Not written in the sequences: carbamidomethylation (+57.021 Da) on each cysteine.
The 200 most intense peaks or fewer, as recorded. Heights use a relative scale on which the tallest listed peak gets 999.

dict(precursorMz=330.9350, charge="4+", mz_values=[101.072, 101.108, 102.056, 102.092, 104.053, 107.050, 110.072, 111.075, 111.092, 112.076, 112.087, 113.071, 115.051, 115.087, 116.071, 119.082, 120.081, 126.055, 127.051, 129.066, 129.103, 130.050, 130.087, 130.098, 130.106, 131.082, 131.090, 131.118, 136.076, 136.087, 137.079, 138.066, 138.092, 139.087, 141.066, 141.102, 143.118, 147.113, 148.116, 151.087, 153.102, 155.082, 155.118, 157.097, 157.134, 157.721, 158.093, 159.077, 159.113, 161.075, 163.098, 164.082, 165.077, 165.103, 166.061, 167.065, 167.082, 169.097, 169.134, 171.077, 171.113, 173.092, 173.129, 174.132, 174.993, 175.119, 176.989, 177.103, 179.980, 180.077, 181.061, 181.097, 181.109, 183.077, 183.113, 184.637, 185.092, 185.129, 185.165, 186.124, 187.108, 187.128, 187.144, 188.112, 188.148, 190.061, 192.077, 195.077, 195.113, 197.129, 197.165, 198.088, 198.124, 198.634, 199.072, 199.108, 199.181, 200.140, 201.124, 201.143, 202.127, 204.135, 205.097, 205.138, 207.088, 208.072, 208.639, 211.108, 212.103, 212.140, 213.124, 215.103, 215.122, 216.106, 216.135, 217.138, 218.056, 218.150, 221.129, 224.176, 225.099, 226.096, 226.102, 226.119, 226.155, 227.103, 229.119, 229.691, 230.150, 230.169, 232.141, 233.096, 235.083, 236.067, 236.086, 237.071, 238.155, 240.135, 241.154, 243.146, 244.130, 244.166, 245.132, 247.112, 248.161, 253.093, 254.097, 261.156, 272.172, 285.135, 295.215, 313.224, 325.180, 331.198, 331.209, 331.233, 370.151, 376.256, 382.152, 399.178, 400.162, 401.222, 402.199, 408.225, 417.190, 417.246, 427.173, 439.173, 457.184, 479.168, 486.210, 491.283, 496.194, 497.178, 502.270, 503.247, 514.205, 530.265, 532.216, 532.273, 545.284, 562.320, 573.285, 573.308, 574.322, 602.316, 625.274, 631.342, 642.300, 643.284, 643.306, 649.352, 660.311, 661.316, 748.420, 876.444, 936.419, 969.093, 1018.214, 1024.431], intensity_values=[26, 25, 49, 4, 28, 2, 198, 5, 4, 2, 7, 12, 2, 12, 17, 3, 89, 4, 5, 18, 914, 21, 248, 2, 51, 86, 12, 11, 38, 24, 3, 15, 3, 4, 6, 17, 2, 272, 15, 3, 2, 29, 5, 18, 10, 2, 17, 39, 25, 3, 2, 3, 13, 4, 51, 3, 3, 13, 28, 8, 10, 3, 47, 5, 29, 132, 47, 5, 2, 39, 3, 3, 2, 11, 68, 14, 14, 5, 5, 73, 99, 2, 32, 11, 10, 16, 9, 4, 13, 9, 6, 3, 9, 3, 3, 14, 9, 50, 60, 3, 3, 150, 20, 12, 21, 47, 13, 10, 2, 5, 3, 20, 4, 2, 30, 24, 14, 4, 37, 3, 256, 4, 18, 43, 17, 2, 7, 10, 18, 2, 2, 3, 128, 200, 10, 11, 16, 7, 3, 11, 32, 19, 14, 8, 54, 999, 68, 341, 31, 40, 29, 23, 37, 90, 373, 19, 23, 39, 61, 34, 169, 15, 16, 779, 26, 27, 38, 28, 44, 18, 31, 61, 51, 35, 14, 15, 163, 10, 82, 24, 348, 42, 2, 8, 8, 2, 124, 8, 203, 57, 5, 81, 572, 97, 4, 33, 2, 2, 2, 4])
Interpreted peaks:
  101.108 immonium K
  102.056 immonium E
  104.053 immonium M
  116.071 y2-NH3^2
  129.103 y1-H2O
  130.087 y1-NH3
  147.113 y1
  148.116 y1 M+1
  183.113 b2-NH3
  200.140 b2
  201.143 b2 M+1
  230.150 y2-H2O
  248.161 y2
  295.215 b3-H2O
  313.224 b3
  325.180 y6^2
  376.256 y3
  491.283 y4
  562.320 y5
  573.308 b5
  631.342 y6-H2O
  649.352 y6
  748.420 y7
Interpretation: AKLMEVSADKTK
Confidence in the match: firm
PTMs: none; Chemical formula: C56H101N15O19S; Precursor error: -0.8 ppm; Share of listed intensity explained: 21%; Bond coverage: 9 of 11; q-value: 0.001; Protein's organism: Mus musculus; Observed mass: 1319.711 Da

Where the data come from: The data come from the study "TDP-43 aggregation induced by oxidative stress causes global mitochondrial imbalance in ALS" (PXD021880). Sample from Mus musculus. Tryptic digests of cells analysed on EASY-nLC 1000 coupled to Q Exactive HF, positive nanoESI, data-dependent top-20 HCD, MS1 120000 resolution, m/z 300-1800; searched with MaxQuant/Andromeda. Proteolysis: trypsin. The instrument used was Q Exactive HF. Peaks come from MaxQuant's processed lists, in which most multiply charged fragments are given as 1+.